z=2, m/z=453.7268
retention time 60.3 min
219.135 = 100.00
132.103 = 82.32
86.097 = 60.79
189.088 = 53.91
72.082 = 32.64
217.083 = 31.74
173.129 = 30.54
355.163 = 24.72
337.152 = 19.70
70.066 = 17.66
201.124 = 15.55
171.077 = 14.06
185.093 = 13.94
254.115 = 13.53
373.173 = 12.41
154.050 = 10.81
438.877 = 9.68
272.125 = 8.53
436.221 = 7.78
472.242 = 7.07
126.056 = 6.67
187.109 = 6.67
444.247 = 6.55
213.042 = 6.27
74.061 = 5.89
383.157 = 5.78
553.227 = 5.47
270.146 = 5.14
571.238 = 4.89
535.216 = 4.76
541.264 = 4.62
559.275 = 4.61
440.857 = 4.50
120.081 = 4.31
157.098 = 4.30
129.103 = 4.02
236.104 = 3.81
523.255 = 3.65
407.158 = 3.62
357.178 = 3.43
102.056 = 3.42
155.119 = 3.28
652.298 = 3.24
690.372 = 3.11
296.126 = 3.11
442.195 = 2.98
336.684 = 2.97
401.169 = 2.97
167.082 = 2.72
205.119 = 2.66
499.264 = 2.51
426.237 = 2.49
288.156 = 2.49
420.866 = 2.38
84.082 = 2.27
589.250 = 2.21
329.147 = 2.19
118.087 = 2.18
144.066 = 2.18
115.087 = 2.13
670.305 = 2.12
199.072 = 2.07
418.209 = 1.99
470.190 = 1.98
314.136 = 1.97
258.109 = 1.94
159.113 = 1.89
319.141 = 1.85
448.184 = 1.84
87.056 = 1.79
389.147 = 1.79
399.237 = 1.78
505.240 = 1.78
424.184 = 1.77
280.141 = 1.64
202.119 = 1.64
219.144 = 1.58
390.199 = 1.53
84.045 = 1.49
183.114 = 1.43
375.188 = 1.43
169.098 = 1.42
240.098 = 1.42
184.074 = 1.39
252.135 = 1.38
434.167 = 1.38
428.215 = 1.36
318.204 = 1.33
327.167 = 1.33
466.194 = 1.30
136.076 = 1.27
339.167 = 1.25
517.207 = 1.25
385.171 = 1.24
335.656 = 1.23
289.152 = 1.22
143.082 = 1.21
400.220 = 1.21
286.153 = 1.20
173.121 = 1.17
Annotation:
70.07: imm(P)
72.08: imm(V)
74.06: imm(T)
84.05: imm(E-H2O)
86.10: imm(L/I)
102.06: imm(E)
132.10: y1
157.10: internal PS-CO
159.11: internal VS-CO
167.08: internal PS-H2O
169.10: internal VS-H2O
185.09: internal PS
187.11: internal VS
189.09: a2
199.07: b2-H2O
201.12: y2-H2O
217.08: b2
219.14: y2
254.12: internal PSS-H2O
270.15: internal STV-H2O
272.13: internal PSS
288.16: internal STV
296.13: b3-H2O
314.14: b3
318.20: y3
373.17: a4
375.19: internal SSTV
383.16: b4-H2O
401.17: b4
470.19: b5-H2O
472.24: internal PSSTV
559.28: internal PSSTVS
571.24: b6-H2O
589.25: b6
670.31: b7-H2O
690.37: y7
Candidates:
1. SEPSSTVSL (prob. 0.99)
Mods: none; Formula: C37H63N9O17; Theoretical neutral mass: 905.4342 Da; Precursor error: +5.4 ppm; Intensity explained: 67%; Precursor neutral mass: 905.439 Da; Residues whose order the peaks leave open: S1-E2, S5-T6

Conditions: Sample origin: Homo sapiens. Conditions of this sample: strain: HAP1; material: cultured cells; extract: HLA class I immunopeptides (W6/32 immunoprecipitation). Enzyme field: none; sample not digested. Which instrument and fragmentation? Q Exactive HF and HCD.